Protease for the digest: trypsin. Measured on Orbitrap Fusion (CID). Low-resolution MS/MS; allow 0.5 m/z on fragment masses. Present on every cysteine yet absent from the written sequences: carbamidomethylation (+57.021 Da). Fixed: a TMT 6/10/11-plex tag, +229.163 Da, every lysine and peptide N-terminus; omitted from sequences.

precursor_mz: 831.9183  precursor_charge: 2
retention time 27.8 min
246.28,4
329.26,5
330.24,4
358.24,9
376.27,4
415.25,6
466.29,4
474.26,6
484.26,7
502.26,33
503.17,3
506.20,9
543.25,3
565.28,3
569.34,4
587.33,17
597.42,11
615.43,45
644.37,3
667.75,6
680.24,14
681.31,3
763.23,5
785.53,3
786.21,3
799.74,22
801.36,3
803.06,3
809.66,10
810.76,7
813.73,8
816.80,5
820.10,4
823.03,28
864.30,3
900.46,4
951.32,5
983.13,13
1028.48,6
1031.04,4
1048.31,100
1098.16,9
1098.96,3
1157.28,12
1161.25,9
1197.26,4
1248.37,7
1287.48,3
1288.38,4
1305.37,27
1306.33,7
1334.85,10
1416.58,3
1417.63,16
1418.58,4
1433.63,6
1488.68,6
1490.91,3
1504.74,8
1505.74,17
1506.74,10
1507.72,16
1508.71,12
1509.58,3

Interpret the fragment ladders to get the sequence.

A neutral mass of 1661.822 Da follows from the precursor at m/z 831.9183 with charge 2+.

The y series is read from the C-terminus and starts from water plus a proton (19.018):
y2 246.28: +227.26 = maybe A + R, or L/I + N, or Q + V; order not shown
y4 506.20: +259.92 = maybe E + M, or F + L/I, or L/I + M(+15.99), or P + Y; order not shown
y6 763.23: +257.03 = maybe A + W, or C(+57.02) + P, or E + Q, or R + T; order not shown
y7 864.30: +101.07 = T
y8 951.32: +87.02 = S
y9 1048.31: +96.99 = P
y10 1161.25: +112.94 = L/I
y12 1305.37: +144.12 = maybe G + S; order not shown
Mass difference, last y ion to MH+: 357.46 = Q with the terminal +229.16

b series, reading in from the N-terminus, initial value a proton (1.007):
b1 358.24: +357.23 = Q with the terminal +229.16
b2 415.25: +57.01 = G
b3 502.26: +87.01 = S
b4 615.43: +113.17 = L/I
b? 900.46: +285.03 = maybe E + R, or V + W; order not shown
b? 1028.48: +128.02 = Q
b? 1417.63: +389.15 = a stretch of undetermined residues
b? 1488.68: +71.05 = A
From the last b ion up to MH+ less water: 156.14 = R

The complement of y 506.20 lies 129.16 from b 1028.48: E

Reading, N- to C-terminus: QGSLPSTQE<259.92>AR (unresolved stretches are given as masses). L is written for L/I.

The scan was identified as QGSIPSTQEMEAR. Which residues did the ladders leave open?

259.92 = ME (calculated 260.083)
The peptide's calculated mass is 1661.825 Da.

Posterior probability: 99%
Ion assignments: y(2) 246.28; b(1) 358.24; b(2) 415.25; a(3) 474.26; b(3)-H2O 484.26; b(3) 502.26; b(3) isotope 503.17; y(4) 506.20; a(4) 587.33; b(4)-H2O 597.42; b(4) 615.43; y(6) 763.23; parent-H2O²⁺ 823.03; y(7) 864.30; b(7) 900.46; y(8) 951.32; b(8) 1028.48; y(9) 1048.31; y(10) 1161.25; y(12)-H2O 1287.48; y(12) 1305.37; y(12) isotope 1306.33; b(11) 1417.63; b(11) isotope 1418.58; b(12) 1488.68